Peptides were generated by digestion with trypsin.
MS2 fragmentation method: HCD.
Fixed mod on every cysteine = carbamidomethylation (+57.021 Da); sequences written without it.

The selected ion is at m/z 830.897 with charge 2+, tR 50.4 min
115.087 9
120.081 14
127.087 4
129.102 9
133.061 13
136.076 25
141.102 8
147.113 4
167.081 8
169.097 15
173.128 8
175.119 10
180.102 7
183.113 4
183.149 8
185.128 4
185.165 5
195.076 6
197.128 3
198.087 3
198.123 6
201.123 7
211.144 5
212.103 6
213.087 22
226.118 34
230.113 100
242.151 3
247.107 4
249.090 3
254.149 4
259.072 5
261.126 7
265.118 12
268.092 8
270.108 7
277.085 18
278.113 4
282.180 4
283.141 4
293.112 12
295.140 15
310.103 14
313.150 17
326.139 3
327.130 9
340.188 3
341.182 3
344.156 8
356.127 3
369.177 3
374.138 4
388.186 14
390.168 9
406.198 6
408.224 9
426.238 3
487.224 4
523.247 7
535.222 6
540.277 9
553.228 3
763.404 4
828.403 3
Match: EYLM[Oxidation]EPLPQSINPN
Reliability: 0.80
Other candidates: none of these, probability 0.20
Neutral mass: 1659.779 Da
What each peak is:
m/z 133.06: y1
m/z 230.11: y2
m/z 344.16: y3
m/z 293.11: b2
m/z 406.20: b3
m/z 553.23: b4
m/z 212.10: y2-18
m/z 213.09: y2-17
m/z 327.13: y3-17
m/z 388.19: b3-18
m/z 535.22: b4-18
m/z 265.12: a2
m/z 295.14: int PQS-18
m/z 313.15: int PQS
m/z 340.19: int EPL
m/z 356.13: int M[Oxidation]EP-18
m/z 374.14: int M[Oxidation]EP
m/z 390.17: int LM[Oxidation]E
m/z 426.24: int LPQS
m/z 487.22: int LM[Oxidation]EP
m/z 540.28: int PQSIN
m/z 136.08: imm(Y)